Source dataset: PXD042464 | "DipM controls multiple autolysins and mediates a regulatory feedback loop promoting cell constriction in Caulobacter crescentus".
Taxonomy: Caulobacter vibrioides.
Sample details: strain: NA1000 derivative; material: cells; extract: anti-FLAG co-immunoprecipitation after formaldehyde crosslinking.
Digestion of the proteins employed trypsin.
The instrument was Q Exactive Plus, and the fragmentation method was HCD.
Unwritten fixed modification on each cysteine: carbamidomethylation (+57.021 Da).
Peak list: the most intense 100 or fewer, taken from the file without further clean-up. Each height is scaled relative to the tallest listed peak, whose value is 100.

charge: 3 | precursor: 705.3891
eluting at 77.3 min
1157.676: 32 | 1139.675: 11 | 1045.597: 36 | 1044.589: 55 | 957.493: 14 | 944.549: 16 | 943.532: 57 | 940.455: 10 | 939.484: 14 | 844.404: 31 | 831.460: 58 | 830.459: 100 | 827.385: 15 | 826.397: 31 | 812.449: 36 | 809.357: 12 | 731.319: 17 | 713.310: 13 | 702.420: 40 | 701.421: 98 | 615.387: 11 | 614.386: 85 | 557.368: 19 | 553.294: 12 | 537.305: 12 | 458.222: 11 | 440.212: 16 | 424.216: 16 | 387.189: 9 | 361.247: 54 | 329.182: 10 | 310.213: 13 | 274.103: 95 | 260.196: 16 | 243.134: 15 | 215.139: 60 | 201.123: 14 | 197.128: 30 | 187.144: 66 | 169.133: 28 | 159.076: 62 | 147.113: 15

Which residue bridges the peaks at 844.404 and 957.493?
The gap comes to 113.089. The residue that fits is leucine or isoleucine (L/I), residue mass 113.084.

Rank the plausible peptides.
SADLENTLILTLESGPVTIK (almost certain, 99%)

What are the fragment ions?
147.113  y1
159.076  b2
169.133  internal-PV-CO
187.144  internal-TL-CO
197.128  internal-PV
201.123  internal-VT
215.139  internal-TL
243.134  internal-LE
260.196  y2
274.103  b3
329.182  internal-NTL
361.247  y3
387.189  b4
458.222  internal-LENT
557.368  y5
614.386  y6
615.387  y6 M+1
701.421  y7
702.420  y7 M+1
713.310  b7-H2O
731.319  b7
812.449  y8-H2O
826.397  b8-H2O
827.385  b8-NH3
830.459  y8
831.460  y8 M+1
844.404  b8
939.484  b9-H2O
940.455  b9-NH3
943.532  y9
957.493  b9
1044.589  y10
1045.597  y10 M+1
1139.675  y11-H2O
1157.676  y11

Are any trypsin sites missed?
None were missed.